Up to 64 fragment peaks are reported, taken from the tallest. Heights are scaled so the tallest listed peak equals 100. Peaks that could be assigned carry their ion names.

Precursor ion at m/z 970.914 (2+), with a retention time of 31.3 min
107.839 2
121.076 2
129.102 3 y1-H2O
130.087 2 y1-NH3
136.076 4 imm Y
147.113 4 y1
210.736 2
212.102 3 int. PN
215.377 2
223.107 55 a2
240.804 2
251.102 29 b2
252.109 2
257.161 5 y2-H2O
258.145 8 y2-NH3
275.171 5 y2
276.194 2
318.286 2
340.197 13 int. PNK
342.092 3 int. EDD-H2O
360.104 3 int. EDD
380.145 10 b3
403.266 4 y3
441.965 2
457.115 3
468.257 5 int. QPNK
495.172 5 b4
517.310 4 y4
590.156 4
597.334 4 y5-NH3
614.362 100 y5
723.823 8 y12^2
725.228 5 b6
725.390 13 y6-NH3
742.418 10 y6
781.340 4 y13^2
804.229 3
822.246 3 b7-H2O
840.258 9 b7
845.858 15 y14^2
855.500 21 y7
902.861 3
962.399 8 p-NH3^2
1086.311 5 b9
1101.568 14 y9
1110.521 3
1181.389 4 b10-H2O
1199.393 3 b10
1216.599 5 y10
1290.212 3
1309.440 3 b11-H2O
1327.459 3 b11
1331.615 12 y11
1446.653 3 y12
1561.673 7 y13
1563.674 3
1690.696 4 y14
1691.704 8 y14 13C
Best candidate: SYEDDDDMDLQPNKQK
Estimated probability: 0.99
Chemical formula: C79H121N21O34S
Bonds covered: 13 of 15
Protein match: Mini-chromosome maintenance complex-binding protein (MCMBP, Q9BTE3)
Location: 167-182
Measured neutral mass: 1939.813 Da

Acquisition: Organism: Homo sapiens. The sample: extract: whole proteome; method: triplex SILAC (light/medium/heavy), basic reversed-phase fractionation, Q Exactive; silac mix: light lenalidomide 1 uM, medium lenalidomide 10 uM, heavy DMSO; fraction: 05. Digestion was done with trypsin. Frag. method: HCD.